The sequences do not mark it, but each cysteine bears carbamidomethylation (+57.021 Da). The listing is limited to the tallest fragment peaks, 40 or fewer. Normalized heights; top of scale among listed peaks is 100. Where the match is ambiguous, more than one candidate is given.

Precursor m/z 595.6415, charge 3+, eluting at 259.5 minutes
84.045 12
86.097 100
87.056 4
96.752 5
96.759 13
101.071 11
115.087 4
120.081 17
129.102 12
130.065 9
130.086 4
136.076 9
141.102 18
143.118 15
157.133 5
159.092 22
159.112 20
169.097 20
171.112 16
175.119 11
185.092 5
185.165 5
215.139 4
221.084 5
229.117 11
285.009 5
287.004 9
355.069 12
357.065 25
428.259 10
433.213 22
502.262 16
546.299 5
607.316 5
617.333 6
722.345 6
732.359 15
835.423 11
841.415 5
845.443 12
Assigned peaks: imm. E-H2O (84.045), imm. L/I (86.097), imm. N (87.056), imm. Q (101.071), a2 (143.118), b2 (171.112), y1 (175.119), y4 (433.213), y5 (546.299), y6 (617.333), y7 (732.359), y8 (845.443)
Putative IDs:
- VAIDEANQVLDAIGNSR, 0.99
PTMs: none
Calculated mass: 1783.9064 Da
Error: -2.1 ppm
Backbone bonds with an ion: 7 of 16
Source protein: PDZ domain-containing protein (TRIADDRAFT_24172, B3RV62)
Residues: 298-314
Precursor neutral mass: 1783.903 Da
Stretches of unproven order: V1-A2, I3-V9, G14-S16

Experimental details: The analysed material came from Trichoplax sp. H2. Recorded for this sample: material: whole animals. The proteins had been digested by trypsin. Instrument used: Q Exactive. Fragmentation used: HCD.